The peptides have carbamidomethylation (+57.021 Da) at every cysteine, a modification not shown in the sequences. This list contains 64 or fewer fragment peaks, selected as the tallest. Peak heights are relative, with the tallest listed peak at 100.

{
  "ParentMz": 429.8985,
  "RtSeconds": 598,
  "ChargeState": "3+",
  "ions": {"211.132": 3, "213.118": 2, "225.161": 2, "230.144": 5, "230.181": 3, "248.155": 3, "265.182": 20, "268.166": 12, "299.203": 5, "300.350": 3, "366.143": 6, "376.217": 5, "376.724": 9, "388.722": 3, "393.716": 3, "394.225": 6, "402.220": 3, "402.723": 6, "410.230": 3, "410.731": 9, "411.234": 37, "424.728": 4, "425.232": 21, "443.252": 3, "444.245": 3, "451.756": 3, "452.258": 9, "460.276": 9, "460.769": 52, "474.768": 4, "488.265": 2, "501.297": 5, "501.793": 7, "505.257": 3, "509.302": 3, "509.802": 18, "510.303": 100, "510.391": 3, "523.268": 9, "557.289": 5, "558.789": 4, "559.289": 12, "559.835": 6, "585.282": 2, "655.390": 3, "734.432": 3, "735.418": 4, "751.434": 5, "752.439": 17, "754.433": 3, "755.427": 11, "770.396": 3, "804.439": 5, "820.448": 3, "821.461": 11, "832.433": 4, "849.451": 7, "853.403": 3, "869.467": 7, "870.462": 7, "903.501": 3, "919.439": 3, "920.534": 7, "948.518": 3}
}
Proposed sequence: AVVVS[Phospho]PK[Label:2H(4)]EENK[Label:2H(4)], probability 0.99
Molecular formula: C52H83[2H]8N14O21P | Mass error: +1.1 ppm | Backbone bonds with an ion: 7 of 10 | Organism: Homo sapiens | Precursor neutral mass: 1286.674 Da | Residues whose order the peaks leave open: A1-V2, N10-K11
Peak assignments:
510.303: y9-H3PO4++
460.769: y8-H3PO4++
411.234: y7-H3PO4++
265.182: y2+
752.439: y6+
559.289: y9++
821.461: y7-H3PO4+
376.724: y6++
523.268: y4+
920.534: y8-H3PO4+
559.835: y10-H3PO4++
366.143: internal-VVS[Phospho]
394.225: y3+
376.217: y3-H2O+
735.418: y6-NH3+
230.181: internal-PK[Label:2H(4)]
505.257: y4-H2O+
919.439: y7+
655.390: y5+
734.432: y6-H2O+
248.155: y2-NH3+
488.265: internal-PK[Label:2H(4)]EE

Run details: Sample from Homo sapiens. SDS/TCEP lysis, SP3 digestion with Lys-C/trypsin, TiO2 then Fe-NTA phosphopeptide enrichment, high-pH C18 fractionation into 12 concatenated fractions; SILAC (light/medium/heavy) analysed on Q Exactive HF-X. Sample details: strain: Jurkat (CD22BBz CAR clone) co-incubated with NALM6; material: cells; time: 15 min co-incubation; extract: phosphopeptides (TiO2 and Fe-NTA enrichment); fraction: high pH fraction 6. Protease: trypsin. Mass spectrometer: Q Exactive HF-X. Fragmentation method: HCD.